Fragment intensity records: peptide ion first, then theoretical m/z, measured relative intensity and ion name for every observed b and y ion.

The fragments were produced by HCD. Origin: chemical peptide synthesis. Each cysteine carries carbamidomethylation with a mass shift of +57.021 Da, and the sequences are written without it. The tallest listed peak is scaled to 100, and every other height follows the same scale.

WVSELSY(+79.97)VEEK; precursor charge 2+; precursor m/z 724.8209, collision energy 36
(147.1128, 83.0) "y(1)"
(276.1554, 25.0) "y(2)"
(286.1550, 31.0) "b(2)"
(405.1980, 24.0) "y(3)"
(504.2664, 31.0) "y(4)"
(747.2961, 30.0) "y(5)"
(834.3281, 69.0) "y(6)"
(947.4122, 44.0) "y(7)"
(1076.4547, 9.0) "y(8)"
(1163.4868, 100.0) "y(9)"

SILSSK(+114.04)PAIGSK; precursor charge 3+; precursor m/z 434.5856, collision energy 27
(147.1128, 4.0) "y(1)"
(201.1234, 43.0) "b(2)"
(234.1448, 3.0) "y(2)"
(286.6738, 16.0) "y(6)^2"
(291.1663, 20.0) "y(3)"
(314.2074, 5.0) "b(3)"
(401.2395, 3.0) "b(4)"
(404.2504, 13.0) "y(4)"
(407.7427, 9.0) "y(7)^2"
(451.2587, 20.0) "y(8)^2"
(475.2875, 8.0) "y(5)"
(494.7747, 28.0) "y(9)^2"
(551.3168, 37.0) "y(10)^2"
(572.3402, 100.0) "y(6)"
(730.4094, 1.0) "b(6)"
(814.4781, 6.0) "y(7)"
(901.5101, 11.0) "y(8)"
(988.5422, 8.0) "y(9)"

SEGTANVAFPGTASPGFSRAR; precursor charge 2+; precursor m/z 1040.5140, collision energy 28
(175.1190, 10.0) "y(1)"
(602.3151, 11.0) "y(12)^2"
(659.2995, 8.0) "b(7)"
(675.8493, 8.0) "y(13)^2"
(711.3679, 7.0) "y(14)^2"
(730.3366, 6.0) "b(8)"
(760.9020, 7.0) "y(15)^2"
(790.4318, 6.0) "y(7)"
(817.9235, 7.0) "y(16)^2"
(877.4050, 11.0) "b(9)"
(932.4766, 100.0) "y(19)^2"
(1203.6229, 36.0) "y(12)"
(1350.6913, 6.0) "y(13)"
(1421.7284, 9.0) "y(14)"
(1905.9089, 7.0) "b(20)"